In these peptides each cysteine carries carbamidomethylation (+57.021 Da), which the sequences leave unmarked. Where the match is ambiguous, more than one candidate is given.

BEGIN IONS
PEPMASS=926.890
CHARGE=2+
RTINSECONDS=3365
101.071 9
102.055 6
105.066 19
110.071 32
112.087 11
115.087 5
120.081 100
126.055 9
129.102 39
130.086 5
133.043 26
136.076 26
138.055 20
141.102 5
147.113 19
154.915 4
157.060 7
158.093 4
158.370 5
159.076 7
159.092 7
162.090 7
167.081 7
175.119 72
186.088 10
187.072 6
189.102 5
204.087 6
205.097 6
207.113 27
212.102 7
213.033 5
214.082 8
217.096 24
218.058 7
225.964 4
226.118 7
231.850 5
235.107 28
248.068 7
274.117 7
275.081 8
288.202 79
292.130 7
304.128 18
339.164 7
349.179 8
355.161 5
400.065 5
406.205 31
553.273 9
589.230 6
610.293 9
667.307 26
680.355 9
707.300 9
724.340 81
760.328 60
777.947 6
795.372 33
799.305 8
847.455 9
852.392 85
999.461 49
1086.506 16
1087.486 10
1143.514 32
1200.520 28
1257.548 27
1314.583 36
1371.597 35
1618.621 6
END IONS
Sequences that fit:
1. FSSCGGGGGSFGAGGGFGSRS (firm, 99%)
Molecular formula: C76H109N25O28S
Monoisotopic mass: 1851.7595 Da
Bond coverage: 16 of 20
Protein: Keratin, type II cytoskeletal 1 (KRT1, P04264)
Location: 46-66
Organism: Homo sapiens
Measured neutral mass: 1851.765 Da
Peaks accounted for: 349.18 is y3, 406.21 is y4, 553.27 is y5, 610.29 is y6, 667.31 is y7, 724.34 is y8, 795.37 is y9, 852.39 is y10, 999.46 is y11, 1086.51 is y12, 1143.51 is y13, 1200.52 is y14, 1257.55 is y15, 1314.58 is y16, 1371.60 is y17, 235.11 is b2, 707.30 is y8-NH3, 217.10 is b2-H2O, 304.13 is b3-H2O, 207.11 is a2, 186.09 is int. GAG, 205.10 is int. FG, 218.06 is int. CG, 248.07 is int. SC, 274.12 is int. GSF-H2O, 275.08 is int. CGG, 292.13 is int. GSF, 112.09 is R-NH3 immonium, 120.08 is F immonium, 133.04 is C(cam) immonium

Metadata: Taxon: Homo sapiens. Conditions of this sample: material: peripheral blood mononuclear cells; treatment: inflammatory stimulation; extract: nuclear proteins; method: Q Exactive LC-MS/MS. Fragmentation was carried out by HCD.